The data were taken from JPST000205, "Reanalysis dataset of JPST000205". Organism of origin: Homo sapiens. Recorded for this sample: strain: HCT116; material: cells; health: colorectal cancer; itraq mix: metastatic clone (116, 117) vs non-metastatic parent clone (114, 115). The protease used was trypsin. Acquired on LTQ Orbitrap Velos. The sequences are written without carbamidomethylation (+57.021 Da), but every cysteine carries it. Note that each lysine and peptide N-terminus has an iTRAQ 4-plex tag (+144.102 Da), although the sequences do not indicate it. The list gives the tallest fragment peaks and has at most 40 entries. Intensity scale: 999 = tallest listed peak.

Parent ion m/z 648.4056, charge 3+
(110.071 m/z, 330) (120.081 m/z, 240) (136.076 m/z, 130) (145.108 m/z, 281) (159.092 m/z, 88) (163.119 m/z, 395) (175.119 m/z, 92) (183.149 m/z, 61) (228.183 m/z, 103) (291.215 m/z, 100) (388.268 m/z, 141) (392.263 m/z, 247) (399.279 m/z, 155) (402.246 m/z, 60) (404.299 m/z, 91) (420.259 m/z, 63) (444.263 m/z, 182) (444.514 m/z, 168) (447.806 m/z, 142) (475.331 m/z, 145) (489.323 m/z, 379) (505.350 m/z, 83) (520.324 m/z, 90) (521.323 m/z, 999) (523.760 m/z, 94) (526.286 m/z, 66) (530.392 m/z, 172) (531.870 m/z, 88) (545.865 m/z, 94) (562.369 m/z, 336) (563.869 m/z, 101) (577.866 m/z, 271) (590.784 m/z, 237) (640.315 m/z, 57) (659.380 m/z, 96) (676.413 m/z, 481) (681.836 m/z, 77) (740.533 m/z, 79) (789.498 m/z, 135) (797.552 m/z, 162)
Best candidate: IKPLGPM[Oxidation]LLNGLTK (0.99)
Calculated monoisotopic mass: 1942.2015 Da | Explained intensity: 51% | Bond coverage: 11 of 13 | Source protein: Proteasome adapter and scaffold protein ECM29 (ECPAS, Q5VYK3) | Location: 391-404 | Organism: Homo sapiens | Observed mass: 1942.195 Da
Peak identities: 145.108 whole tag; 291.215 y1; 392.263 y2; 399.279 b5^2+; 447.806 b6^2+; 505.350 y3; 521.323 b7^2+; 530.392 b2; 562.369 y4; 577.866 b8^2+; 659.380 y5-NH3; 676.413 y5; 740.533 b4; 789.498 y6; 797.552 b5